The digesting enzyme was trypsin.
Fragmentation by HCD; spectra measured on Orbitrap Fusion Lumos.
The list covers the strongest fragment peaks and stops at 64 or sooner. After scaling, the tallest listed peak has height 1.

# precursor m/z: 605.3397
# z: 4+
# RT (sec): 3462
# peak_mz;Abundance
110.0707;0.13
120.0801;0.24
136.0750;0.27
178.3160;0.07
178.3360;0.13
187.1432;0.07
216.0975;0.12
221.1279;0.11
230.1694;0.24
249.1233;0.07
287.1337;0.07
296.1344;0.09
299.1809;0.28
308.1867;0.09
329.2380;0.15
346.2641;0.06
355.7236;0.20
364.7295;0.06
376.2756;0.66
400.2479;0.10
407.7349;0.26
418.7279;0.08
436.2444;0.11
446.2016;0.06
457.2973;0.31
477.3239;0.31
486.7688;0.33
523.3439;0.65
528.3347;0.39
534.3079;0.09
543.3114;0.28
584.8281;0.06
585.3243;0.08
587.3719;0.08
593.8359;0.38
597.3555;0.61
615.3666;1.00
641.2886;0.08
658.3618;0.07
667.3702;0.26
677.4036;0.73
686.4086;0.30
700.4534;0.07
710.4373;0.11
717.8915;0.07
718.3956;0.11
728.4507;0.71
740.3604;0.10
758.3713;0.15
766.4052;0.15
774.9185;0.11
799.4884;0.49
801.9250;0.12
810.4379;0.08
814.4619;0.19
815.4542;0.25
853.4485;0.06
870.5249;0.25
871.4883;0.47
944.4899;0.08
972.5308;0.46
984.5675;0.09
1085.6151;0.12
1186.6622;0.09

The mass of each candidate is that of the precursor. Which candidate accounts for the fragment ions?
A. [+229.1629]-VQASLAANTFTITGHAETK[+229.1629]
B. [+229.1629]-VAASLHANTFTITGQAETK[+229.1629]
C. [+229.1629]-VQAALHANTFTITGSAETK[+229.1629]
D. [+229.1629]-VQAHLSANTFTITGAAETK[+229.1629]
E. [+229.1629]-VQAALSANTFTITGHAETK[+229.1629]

A
Matching the b and y ions to the spectrum gives 25 for A, 5 for B, 7 for C, 7 for D and 23 for E.

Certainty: 99%
Fragment annotation:
y(1): 376.2756
y(2): 477.3239
y(4): 677.4036
y(5): 814.4619
y(5) 2+: 407.7349
y(6): 871.4883
y(6) 2+: 436.2444
y(7): 972.5308
y(7) 2+: 486.7688
y(8) 2+: 543.3114
y(9): 1186.6622
y(9) 2+: 593.8359
y(10) 2+: 667.3702
y(11) 2+: 717.8915
y(12) 2+: 774.9185
y(13) 2+: 810.4379
b(1): 329.2380
b(2): 457.2973
b(3): 528.3347
b(4): 615.3666
b(5): 728.4507
b(6): 799.4884
b(7): 870.5249
b(8): 984.5675
b(9): 1085.6151
y(8)-H2O 2+: 534.3079
y(9)-H2O 2+: 584.8281
y(9)-NH3 2+: 585.3243
y(10)-H2O 2+: 658.3618
y(12)-NH3 2+: 766.4052
y(13)-NH3 2+: 801.9250
b(4)-H2O: 597.3555
b(5)-H2O: 710.4373
a(4): 587.3719
a(5): 700.4534
internal NT: 216.0975
internal TF-CO: 221.1279
internal TF: 249.1233
internal QAS: 287.1337
internal TGH: 296.1344
H immonium: 110.0707
F immonium: 120.0801
cleaved tag: 230.1694
y(11) 2+ isotope: 718.3956